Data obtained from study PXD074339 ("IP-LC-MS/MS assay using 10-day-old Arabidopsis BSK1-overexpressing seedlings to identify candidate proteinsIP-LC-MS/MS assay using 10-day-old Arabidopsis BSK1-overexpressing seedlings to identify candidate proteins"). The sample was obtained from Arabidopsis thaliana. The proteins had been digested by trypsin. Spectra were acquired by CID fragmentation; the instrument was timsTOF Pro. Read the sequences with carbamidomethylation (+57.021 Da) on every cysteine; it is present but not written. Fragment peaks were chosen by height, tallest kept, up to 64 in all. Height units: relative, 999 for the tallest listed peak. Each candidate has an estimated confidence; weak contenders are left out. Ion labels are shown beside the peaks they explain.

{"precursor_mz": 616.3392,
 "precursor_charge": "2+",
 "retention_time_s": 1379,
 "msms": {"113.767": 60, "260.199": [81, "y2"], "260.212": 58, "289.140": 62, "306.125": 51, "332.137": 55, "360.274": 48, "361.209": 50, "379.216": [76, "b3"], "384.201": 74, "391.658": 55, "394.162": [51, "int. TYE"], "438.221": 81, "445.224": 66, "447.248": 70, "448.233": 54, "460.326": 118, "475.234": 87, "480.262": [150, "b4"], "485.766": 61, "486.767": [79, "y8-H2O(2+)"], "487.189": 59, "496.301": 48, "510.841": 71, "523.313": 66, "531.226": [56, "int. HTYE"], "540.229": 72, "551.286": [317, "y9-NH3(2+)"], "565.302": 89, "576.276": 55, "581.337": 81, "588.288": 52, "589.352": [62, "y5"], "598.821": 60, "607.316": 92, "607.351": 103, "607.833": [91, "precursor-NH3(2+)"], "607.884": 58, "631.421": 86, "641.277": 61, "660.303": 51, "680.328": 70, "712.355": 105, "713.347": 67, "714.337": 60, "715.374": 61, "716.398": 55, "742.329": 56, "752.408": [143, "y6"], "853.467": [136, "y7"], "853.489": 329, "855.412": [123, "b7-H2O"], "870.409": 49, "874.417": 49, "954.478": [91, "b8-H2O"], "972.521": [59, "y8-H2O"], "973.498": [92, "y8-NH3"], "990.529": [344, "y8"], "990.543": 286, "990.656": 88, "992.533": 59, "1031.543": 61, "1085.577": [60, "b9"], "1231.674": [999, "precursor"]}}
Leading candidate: LQHTYETVLK, very high, 99%
Molecular formula: C56H90N14O17 | Monoisotopic mass: 1230.6608 Da | Mass error: +2.4 ppm | Matched intensity: 46% | Bonds covered: 6 of 9 | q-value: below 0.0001 | Precursor neutral mass: 1230.664 Da | Residues the ladder does not order: L1-Q2, E6-V8